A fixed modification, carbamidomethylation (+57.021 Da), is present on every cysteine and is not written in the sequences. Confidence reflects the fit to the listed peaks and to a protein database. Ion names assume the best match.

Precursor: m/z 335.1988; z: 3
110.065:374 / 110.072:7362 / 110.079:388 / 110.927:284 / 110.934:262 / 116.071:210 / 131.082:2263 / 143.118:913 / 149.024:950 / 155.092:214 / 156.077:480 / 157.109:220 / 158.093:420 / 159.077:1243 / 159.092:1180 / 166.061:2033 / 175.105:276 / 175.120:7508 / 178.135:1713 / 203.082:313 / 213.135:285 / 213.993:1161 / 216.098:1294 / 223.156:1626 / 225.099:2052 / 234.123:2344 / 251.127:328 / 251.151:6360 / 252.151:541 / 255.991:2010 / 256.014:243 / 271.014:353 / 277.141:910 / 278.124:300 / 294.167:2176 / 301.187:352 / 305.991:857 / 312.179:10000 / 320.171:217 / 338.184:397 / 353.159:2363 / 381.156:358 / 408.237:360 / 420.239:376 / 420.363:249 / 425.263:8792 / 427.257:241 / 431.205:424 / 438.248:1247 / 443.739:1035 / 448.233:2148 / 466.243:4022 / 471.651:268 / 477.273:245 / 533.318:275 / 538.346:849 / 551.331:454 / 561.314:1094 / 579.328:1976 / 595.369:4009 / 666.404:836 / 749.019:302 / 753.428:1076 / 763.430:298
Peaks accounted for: y2 312.179; y3 425.263; y1 175.120; H immonium 110.072; b2 251.151; b5 466.243; y5 595.369; HSAG internal 353.159; SA-CO internal 131.082; y2-H2O 294.167; b5-H2O 448.233; HS internal 225.099; b6 579.328; a2 223.156; SAG internal 216.098; a5 438.248; SA internal 159.077; b6-H2O 561.314; y4 538.346; y6 666.404; a6 551.331; y1-NH3 158.093; b3 338.184; y3-NH3 408.237; y3 2+ 213.135; y1-H2O 157.109; b3-H2O 320.171
Proposed peptide: LHSAGIIHR
How sure: likely
Other contenders: IHSAGIIHR (unlikely); LHSAGILHR (unlikely)

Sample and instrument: The sample was sourced from Homo sapiens. Fragment ions were generated by HCD.